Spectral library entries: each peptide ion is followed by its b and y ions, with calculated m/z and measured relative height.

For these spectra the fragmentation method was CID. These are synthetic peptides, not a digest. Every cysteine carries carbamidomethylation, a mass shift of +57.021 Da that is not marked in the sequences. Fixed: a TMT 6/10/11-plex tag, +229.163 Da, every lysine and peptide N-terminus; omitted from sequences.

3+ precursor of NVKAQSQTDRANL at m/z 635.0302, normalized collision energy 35
    715.904:1.000 = b9++
    500.321:0.419 = b5++
    473.283:0.326 = y4+
    607.867:0.256 = b7++
    436.292:0.163 = b4++
    543.837:0.163 = b6++
    730.905:0.163 = y11++
    400.773:0.140 = b3++
    817.416:0.140 = y7+
    904.448:0.140 = y8+
    780.439:0.116 = y12++
    344.213:0.093 = b1+
    658.390:0.093 = b8++
    443.282:0.070 = b2+
    689.358:0.070 = y6+
    1103.544:0.070 = y10+
    345.182:0.047 = y6++
    588.310:0.047 = y5+
    793.954:0.047 = b10++
    800.539:0.047 = b3+
    829.473:0.047 = b11++
    886.494:0.047 = b12++
    1032.507:0.047 = y9+
    552.276:0.023 = y10++
    871.577:0.023 = b4+

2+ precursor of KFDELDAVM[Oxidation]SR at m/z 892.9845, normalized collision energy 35
    1206.677:1.000 = b6+
    849.523:0.630 = b3+
    579.292:0.440 = y5+
    936.445:0.290 = y8+
    587.428:0.080 = b1+
    978.566:0.080 = b4+
    688.895:0.060 = b8++
    807.403:0.060 = y7+
    1198.541:0.060 = y10+
    1376.783:0.060 = b8+
    603.842:0.040 = b6++
    639.361:0.040 = b7++
    734.497:0.040 = b2+
    805.929:0.040 = b10++
    1091.650:0.040 = b5+
    1051.472:0.030 = y9+
    1277.714:0.030 = b7+
    694.319:0.020 = y6+
    762.413:0.020 = b9++
    1610.850:0.020 = b10+
    409.186:0.010 = y3+

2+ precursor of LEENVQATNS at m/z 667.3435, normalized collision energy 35
    942.509:1.000 = b6+
    814.451:0.922 = b5+
    1013.547:0.922 = b7+
    1114.594:0.792 = b8+
    520.236:0.584 = y5+
    392.178:0.364 = y4+
    472.297:0.286 = b2+
    601.339:0.286 = b3+
    321.140:0.260 = y3+
    220.093:0.182 = y2+
    715.382:0.091 = b4+
    619.305:0.078 = y6+
    733.348:0.039 = y7+
    862.390:0.026 = y8+
    991.433:0.026 = y9+
    343.254:0.013 = b1+

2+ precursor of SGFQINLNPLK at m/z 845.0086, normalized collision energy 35
    586.413:1.000 = y3+
    1103.605:0.830 = b8+
    700.456:0.390 = y4+
    927.582:0.380 = y6+
    376.276:0.370 = y1+
    649.351:0.370 = b4+
    762.435:0.350 = b5+
    989.562:0.340 = b7+
    876.478:0.280 = b6+
    1313.741:0.210 = b10+
    1040.667:0.200 = y7+
    813.540:0.180 = y5+
    521.292:0.160 = b3+
    1168.725:0.110 = y8+
    1372.815:0.090 = y10+
    374.224:0.050 = b2+
    489.360:0.050 = y2+
    317.202:0.040 = b1+
    1315.794:0.040 = y9+
    1200.657:0.030 = b9+

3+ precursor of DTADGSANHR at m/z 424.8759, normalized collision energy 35
    321.159:1.000 = y6++
    632.309:0.644 = b4+
    312.178:0.540 = y2+
    517.282:0.391 = b3+
    378.673:0.345 = y7++
    497.258:0.345 = y4+
    689.330:0.241 = b5+
    292.649:0.184 = y5++
    175.119:0.172 = y1+
    345.197:0.149 = b1+
    549.754:0.149 = b9++
    446.245:0.138 = b2+
    584.290:0.115 = y5+
    641.311:0.115 = y6+
    414.191:0.092 = y8++
    249.133:0.080 = y4++
    213.614:0.057 = y3++
    464.715:0.057 = y9++
    756.338:0.046 = y7+
    776.362:0.046 = b6+
    847.399:0.023 = b7+
    156.593:0.011 = y2++
    961.442:0.011 = b8+

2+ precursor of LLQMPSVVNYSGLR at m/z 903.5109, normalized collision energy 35
    1091.584:1.000 = y10+
    584.397:0.610 = b3+
    715.437:0.520 = b4+
    1222.625:0.380 = y11+
    1463.767:0.330 = y13+
    1350.683:0.280 = y12+
    456.338:0.260 = b2+
    343.254:0.230 = b1+
    998.591:0.100 = b7+
    1097.659:0.100 = b8+
    709.363:0.070 = y6+
    808.431:0.070 = y7+
    1631.903:0.070 = b13+
    1211.702:0.060 = b9+
    595.320:0.040 = y5+
    994.532:0.040 = y9+
    1374.765:0.040 = b10+
    1461.797:0.030 = b11+
    345.224:0.020 = y3+
    432.257:0.020 = y4+
    675.845:0.020 = y12++
    812.490:0.020 = b5+
    1518.819:0.020 = b12+
    907.500:0.010 = y8+

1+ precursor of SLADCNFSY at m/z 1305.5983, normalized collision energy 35
    616.350:1.000 = b4+
    1037.492:0.870 = b7+
    1124.524:0.750 = b8+
    890.424:0.560 = b6+
    776.381:0.180 = b5+
    501.323:0.170 = b3+
    430.286:0.110 = b2+
    989.403:0.030 = y8+

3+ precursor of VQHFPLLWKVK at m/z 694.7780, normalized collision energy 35
    671.455:1.000 = y7++
    804.495:0.447 = b9++
    744.989:0.435 = y8++
    741.424:0.400 = b4+
    376.276:0.282 = y1+
    813.518:0.282 = y9++
    594.356:0.271 = b3+
    566.386:0.259 = y5++
    509.844:0.224 = y4++
    457.297:0.212 = b2+
    475.344:0.200 = y2+
    476.284:0.188 = b6++
    877.548:0.188 = y10++
    1018.681:0.177 = y4+
    532.826:0.165 = b7++
    1341.902:0.165 = y7+
    832.602:0.153 = y3+
    854.029:0.153 = b10++
    329.239:0.141 = b1+
    371.216:0.094 = b4++
    416.805:0.071 = y3++
    622.928:0.071 = y6++
    419.742:0.059 = b5++
    1131.765:0.059 = y5+
    951.561:0.047 = b6+
    1064.645:0.047 = b7+
    297.682:0.024 = b3++
    625.866:0.024 = b8++
    838.477:0.024 = b5+
    1244.849:0.024 = y6+
    1250.725:0.024 = b8+
    1488.971:0.024 = y8+

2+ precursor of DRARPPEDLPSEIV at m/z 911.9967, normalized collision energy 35
    583.809:1.000 = b8++
    739.902:0.660 = y13++
    1166.612:0.470 = b8+
    657.382:0.420 = y6+
    796.915:0.420 = b12++
    1095.557:0.270 = y10+
    853.457:0.230 = b13++
    526.296:0.170 = b7++
    728.436:0.160 = b4+
    640.351:0.100 = b9++
    345.197:0.090 = b1+
    544.298:0.070 = y5+
    1051.585:0.060 = b7+
    732.394:0.050 = b11++
    1478.796:0.050 = y13+
    501.298:0.040 = b2+
    1322.695:0.040 = y12+
    825.489:0.030 = b5+
    1251.658:0.030 = y11+
    1279.696:0.030 = b9+
    688.878:0.020 = b10++
    572.335:0.010 = b3+
    626.333:0.010 = y11++

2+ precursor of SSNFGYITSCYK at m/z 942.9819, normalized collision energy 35
    887.449:1.000 = y5+
    885.430:0.710 = b6+
    998.514:0.560 = b7+
    1000.534:0.550 = y6+
    1220.618:0.550 = y8+
    786.402:0.500 = y4+
    722.367:0.380 = b5+
    699.370:0.340 = y3+
    376.276:0.310 = y1+
    518.277:0.300 = b3+
    665.346:0.290 = b4+
    1099.562:0.250 = b8+
    1163.597:0.250 = y7+
    1367.687:0.240 = y9+
    539.339:0.220 = y2+
    1481.730:0.130 = y10+
    1568.762:0.120 = y11+
    1186.594:0.100 = b9+
    1509.688:0.100 = b11+
    1346.625:0.090 = b10+
    317.202:0.080 = b1+
    404.234:0.070 = b2+
    500.770:0.030 = y6++
    741.368:0.020 = y10++
    582.302:0.010 = y7++
    784.884:0.010 = y11++